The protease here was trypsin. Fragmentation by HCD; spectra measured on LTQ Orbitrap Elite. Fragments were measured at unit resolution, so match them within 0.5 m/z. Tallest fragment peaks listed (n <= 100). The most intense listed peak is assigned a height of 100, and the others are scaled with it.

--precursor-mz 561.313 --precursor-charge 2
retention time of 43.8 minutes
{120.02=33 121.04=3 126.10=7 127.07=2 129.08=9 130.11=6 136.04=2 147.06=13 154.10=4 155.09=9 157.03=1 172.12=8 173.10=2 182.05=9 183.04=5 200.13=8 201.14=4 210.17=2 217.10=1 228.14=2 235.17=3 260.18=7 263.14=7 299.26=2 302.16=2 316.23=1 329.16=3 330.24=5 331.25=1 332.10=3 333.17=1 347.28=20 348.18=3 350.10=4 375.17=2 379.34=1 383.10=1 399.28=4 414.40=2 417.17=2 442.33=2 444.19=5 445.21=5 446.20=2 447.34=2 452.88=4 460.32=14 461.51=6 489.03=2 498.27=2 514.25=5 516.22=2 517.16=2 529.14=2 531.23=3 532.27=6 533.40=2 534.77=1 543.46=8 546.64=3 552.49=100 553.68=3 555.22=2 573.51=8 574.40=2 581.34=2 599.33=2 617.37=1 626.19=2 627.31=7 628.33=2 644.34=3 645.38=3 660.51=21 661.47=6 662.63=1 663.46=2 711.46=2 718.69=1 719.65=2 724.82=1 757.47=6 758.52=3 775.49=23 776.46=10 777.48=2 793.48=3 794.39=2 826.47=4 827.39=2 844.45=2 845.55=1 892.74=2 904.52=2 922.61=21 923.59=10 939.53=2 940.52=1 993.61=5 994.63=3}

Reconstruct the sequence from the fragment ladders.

Precursor neutral mass is 1120.611 Da (m/z 561.313, charge state 2+).

y ions: C-terminus first, starting mass water plus a proton (19.018):
y1 147.06: +128.04 = K/Q
y2 260.18: +113.12 = L/I
y4 460.32: +200.14 = a gap, perhaps A + E, or C + P, or L/I + S, or T + V
y5 573.51: +113.19 = L/I
y6 660.51: +87.00 = S
y8 922.61: +262.10 = a gap, perhaps D + F, or D + M(+15.99), or M + M, or V + Y
y9 993.61: +71.00 = A
MH+ minus the last y ion: 128.01 = K/Q

Sequence with mass gaps: (K/Q)A<gap 262.10>SL<gap 200.14>L(K/Q). Read L as L or I.

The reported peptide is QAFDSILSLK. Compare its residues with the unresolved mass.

262.10 = FD (calculated 262.095)
200.14 = LS (calculated 200.116)
Peptide mass: 1120.613 Da (calculated).

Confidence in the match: confident, 99%
What each peak is: {"precursor-H2O++": 552.49, "Imm-F": 120.02, "y7+ or b7+": 775.49, "y8+": 922.61, "y6+": 660.51, "y3+ or b3+": 347.28, "y4+": 460.32, "y1+": 147.06, "y8+ isotope": 923.59, "y1-H2O+": 129.08, "b2-H2O+": 182.05, "a2+": 172.12, "b2+": 200.13, "y5+": 573.51, "y2+": 260.18, "y6+ isotope": 661.47, "y4+ isotope": 461.51, "b5-NH3+": 532.27, "b4-NH3+": 445.21, "y9+": 993.61, "b4-H2O+": 444.19, "b6-H2O+": 644.34, "b3-H2O+": 329.16, "y9+ isotope": 994.63, "b5-H2O+": 531.23, "b8-H2O+": 844.45, "y5+ isotope": 574.40, "b5-NH3+ isotope": 533.40, "b4-NH3+ isotope": 446.20}